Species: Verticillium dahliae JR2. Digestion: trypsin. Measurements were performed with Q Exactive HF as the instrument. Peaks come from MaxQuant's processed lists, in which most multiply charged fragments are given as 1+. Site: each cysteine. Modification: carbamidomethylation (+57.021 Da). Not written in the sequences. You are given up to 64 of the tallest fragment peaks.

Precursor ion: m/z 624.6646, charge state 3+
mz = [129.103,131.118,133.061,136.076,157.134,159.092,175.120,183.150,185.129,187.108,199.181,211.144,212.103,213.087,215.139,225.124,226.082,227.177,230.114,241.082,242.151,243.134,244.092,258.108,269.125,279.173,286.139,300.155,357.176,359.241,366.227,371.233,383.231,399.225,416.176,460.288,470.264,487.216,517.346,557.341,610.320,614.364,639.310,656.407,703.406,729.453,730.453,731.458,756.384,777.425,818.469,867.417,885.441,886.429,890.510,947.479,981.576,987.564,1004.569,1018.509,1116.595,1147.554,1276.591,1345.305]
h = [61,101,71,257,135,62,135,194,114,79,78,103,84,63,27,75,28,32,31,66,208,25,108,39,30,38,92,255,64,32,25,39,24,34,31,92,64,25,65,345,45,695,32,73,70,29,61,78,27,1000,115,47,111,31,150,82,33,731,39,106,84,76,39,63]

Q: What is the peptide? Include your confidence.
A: LADVAGTQEPIYGPTAIR - near certain

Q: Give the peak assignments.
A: 175.120 y1+ +R | 359.241 y3+ +AI | 460.288 y4+ +T | 557.341 y5+ +P | 279.173 y5++ | 614.364 y6+ +G | 777.425 y7+ +Y | 890.510 y8+ +I | 987.564 y9+ +P | 1116.595 y10+ +E | 185.129 b2+ +LA | 300.155 b3+ +D | 399.225 b4+ +V | 470.264 b5+ +A | 756.384 b8+ +GTQ | 885.441 b9+ +E | 610.320 b7-H2O+ | 867.417 b9-H2O+ | 157.134 a2+ | 183.150 int PI-CO | 211.144 int PI | 212.103 int TQ-H2O | 230.114 int TQ | 258.108 int QE | 286.139 int ADV | 357.176 int ADVA | 383.231 int PTAI | 416.176 int GTQE | 136.076 immonium Y

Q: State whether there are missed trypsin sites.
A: No missed sites.

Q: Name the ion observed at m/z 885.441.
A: The signal at m/z 885.441 corresponds to b9+, namely the first 9 residues (LADVAGTQE), charge 1+.

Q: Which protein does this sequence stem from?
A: Histone H4 (VDGE_00524, A0A444S8Z6), residues 9 to 26; number of other genes with the same peptide: 1.

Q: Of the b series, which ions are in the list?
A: b2, b3, b4, b5, b8 and b9.